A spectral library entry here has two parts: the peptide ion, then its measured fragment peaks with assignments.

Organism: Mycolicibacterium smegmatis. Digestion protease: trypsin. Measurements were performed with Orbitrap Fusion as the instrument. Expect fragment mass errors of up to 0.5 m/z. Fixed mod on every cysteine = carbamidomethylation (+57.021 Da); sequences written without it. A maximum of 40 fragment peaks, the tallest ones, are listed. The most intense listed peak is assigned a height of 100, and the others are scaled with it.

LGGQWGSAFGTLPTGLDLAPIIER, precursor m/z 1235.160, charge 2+
129.06 14
130.09 11
159.18 17 W immonium
171.04 12 b2
175.18 38 y1
183.13 13
186.04 11
243.16 17
245.15 15
254.13 10
304.17 20 y2
311.21 11
356.12 33 b4
357.20 11 b4 M+1
401.20 12
412.18 11
424.23 10
497.24 17
514.35 11 a5
542.30 18 b5
554.22 13
559.15 11
601.26 10
627.38 76 y5
628.35 36 y5 M+1
668.22 10 b7-H2O
698.39 24 y6
709.09 14
740.35 13 b8-NH3
757.53 14 b8
811.58 40 y7
812.49 15 y7 M+1
926.54 17 y8
927.56 11 y8 M+1
1157.60 11 b12-H2O
1277.72 11 y12-NH3
1294.73 100 y12
1295.71 76 y12 M+1
1296.64 22
1407.77 16 y13
Probability: 99%

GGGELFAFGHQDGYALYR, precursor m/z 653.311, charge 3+
129.14 33
130.18 37
136.04 31 Y immonium
159.05 60
173.11 48
175.17 42 y1
187.17 67
195.08 28
201.07 33
251.20 46
260.20 48
301.11 49 b4
350.19 67
438.43 31
463.38 41
522.26 35 y4
523.90 31
532.24 33
537.07 35
553.21 29
561.78 78 y9^2
576.45 35
590.16 32 y10^2
594.41 27
611.29 27
699.70 33 y12^2
712.50 50
742.46 42 y6
748.36 65
749.40 30
773.49 33
821.39 30
829.47 28 y14^2
841.44 79
845.35 52
857.51 32 y7
912.44 53
933.46 100
934.52 29
985.42 39 y8
Probability: 99%

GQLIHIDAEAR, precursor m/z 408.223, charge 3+
129.18 45
138.07 22
141.11 19
143.05 50
152.04 34
158.09 22 a2 or y1-NH3
159.07 19
166.12 23
169.08 43
173.09 22
175.16 86 y1
178.17 20
185.99 45
197.21 22
199.22 85
201.13 26
204.17 69
223.15 68
227.15 33
229.23 26 y2-NH3
246.19 100 y2
251.21 44
272.17 30 y5-H2O^2
288.11 28
291.27 26
303.22 30
326.66 40
385.28 28
392.17 20
416.33 18
446.32 59 y4
491.24 34
498.34 67
561.29 79 y5
581.40 41
590.34 47
652.53 48
674.39 72 y6
675.40 28 y6 M+1
703.45 19
Probability: 99%

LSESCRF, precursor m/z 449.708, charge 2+
129.08 56
130.03 19
136.15 48
143.05 23
155.19 22
157.18 30
157.98 17
171.09 17
173.12 37 a2
175.16 41
183.14 22 b2-H2O
199.27 38
201.13 29 b2
207.14 18
211.08 22
217.10 18
241.97 20
248.02 16
288.13 16
312.31 25
322.11 16 y2
329.13 19
343.16 23
345.10 26
361.04 31
362.98 30
410.40 20
415.25 16
432.30 19
482.19 20 y3
488.48 16
551.25 25 y4-H2O
552.28 21
569.20 49 y4
638.40 15
680.28 15 y5-H2O
698.25 54 y5
699.26 33
785.35 100 y6
786.26 31 y6 M+1
Probability: 99%

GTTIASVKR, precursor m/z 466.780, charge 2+
129.21 8
131.03 8 a2
136.14 6
141.12 5 b2-H2O
157.07 3 y1-H2O
159.05 6 b2
169.11 7
175.12 23 y1
185.16 3
187.17 30
196.15 5
197.18 4
214.08 4
215.20 6
224.15 17
242.08 31 b3-H2O
243.14 3
245.24 4 y4^2
280.79 6 y5^2
286.18 8 y2-NH3
303.28 4 y2
309.21 6
337.27 9 y6^2
355.26 5 b4-H2O
378.92 4
387.61 7
402.34 5 y3
411.75 4
457.76 3 p-H2O^2
489.32 36 y4
490.25 7 y4 M+1
542.38 4 y5-H2O
543.44 6
553.28 3
560.36 100 y5
561.39 23 y5 M+1
673.42 31 y6
674.30 9 y6 M+1
774.47 23 y7
775.49 6 y7 M+1
Probability: 99%